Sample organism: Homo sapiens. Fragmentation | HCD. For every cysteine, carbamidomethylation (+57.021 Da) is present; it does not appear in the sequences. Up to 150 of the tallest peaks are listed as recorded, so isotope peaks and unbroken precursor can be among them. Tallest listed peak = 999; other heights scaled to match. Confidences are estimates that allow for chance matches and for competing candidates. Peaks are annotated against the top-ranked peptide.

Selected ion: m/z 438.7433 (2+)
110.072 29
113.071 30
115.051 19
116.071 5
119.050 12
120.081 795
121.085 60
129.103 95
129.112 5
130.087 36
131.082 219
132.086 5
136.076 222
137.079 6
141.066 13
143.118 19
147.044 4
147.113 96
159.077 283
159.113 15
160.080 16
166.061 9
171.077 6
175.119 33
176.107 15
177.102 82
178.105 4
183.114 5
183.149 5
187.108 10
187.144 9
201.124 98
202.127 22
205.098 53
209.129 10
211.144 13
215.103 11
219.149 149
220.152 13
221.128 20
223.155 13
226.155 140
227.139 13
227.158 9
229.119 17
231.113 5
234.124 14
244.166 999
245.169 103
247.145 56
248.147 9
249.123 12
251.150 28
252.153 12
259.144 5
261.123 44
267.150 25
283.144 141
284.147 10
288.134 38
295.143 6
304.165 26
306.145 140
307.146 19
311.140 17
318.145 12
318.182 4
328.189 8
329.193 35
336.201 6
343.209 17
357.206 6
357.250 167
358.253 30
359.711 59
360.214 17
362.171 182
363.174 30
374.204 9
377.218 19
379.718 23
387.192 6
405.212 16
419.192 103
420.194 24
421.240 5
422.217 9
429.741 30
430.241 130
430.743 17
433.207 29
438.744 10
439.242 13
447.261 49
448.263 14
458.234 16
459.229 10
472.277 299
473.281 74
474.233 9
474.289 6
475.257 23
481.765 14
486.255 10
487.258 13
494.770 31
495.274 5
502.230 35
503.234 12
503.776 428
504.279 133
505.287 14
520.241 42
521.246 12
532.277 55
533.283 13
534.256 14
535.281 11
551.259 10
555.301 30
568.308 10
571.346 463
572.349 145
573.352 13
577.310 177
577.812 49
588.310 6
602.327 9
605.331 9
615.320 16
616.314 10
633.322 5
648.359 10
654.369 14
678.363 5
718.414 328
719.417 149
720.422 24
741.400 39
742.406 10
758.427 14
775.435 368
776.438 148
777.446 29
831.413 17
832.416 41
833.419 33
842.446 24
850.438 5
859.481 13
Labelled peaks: 147.113 (y1+ +K), 244.166 (y2+ +P), 357.250 (y3+ +I), 472.277 (y4+ +D), 571.346 (y5+ +V), 718.414 (y6+ +F), 359.711 (y6++), 775.435 (y7+ +G), 159.077 (b2+ +TG), 306.145 (b3+ +F), 405.212 (b4+ +V), 520.241 (b5+ +D), 633.322 (b6+ +I), 129.103 (y1-H2O+), 130.087 (y1-NH3+), 226.155 (y2-H2O+), 227.139 (y2-NH3+), 141.066 (b2-H2O+), 288.134 (b3-H2O+), 502.230 (b5-H2O+), 615.320 (b6-H2O+), 131.082 (a2+), 377.218 (a4+), 605.331 (a6+), 429.741 (precursor-H2O++), 438.744 (precursor++), 177.102 (internal GF-CO), 183.149 (internal IP-CO), 187.108 (internal VD-CO), 201.124 (internal DI-CO), 205.098 (internal GF), 211.144 (internal IP), 215.103 (internal VD), 219.149 (internal FV-CO), 229.119 (internal DI), 247.145 (internal FV), 304.165 (internal GFV), 328.189 (internal VDI), 362.171 (internal FVD), 419.192 (internal GFVD), 475.257 (internal FVDI), 120.081 (immonium F), 121.085 (immonium F isotope), 132.086 (a2+ isotope), 160.080 (b2+ isotope), 178.105 (internal GF-CO isotope), 202.127 (internal DI-CO isotope), 220.152 (internal FV-CO isotope), 227.158 (y2-H2O+ isotope), 245.169 (y2+ isotope), 248.147 (internal FV isotope), 307.146 (b3+ isotope), 358.253 (y3+ isotope), 360.214 (y6++ isotope), 363.174 (internal FVD isotope), 420.194 (internal GFVD isotope), 473.281 (y4+ isotope), 503.234 (b5-H2O+ isotope), 521.246 (b5+ isotope), 572.349 (y5+ isotope), 573.352 (y5+ 2nd isotope), 719.417 (y6+ isotope), 720.422 (y6+ 2nd isotope), 776.438 (y7+ isotope), 777.446 (y7+ 2nd isotope)
Candidate: TGFVDIPK
Estimated confidence: secure
Close rivals: none
Theoretical neutral mass: 875.4753 Da
Error: -3.7 ppm
Species: Homo sapiens
Precursor neutral mass: 875.472 Da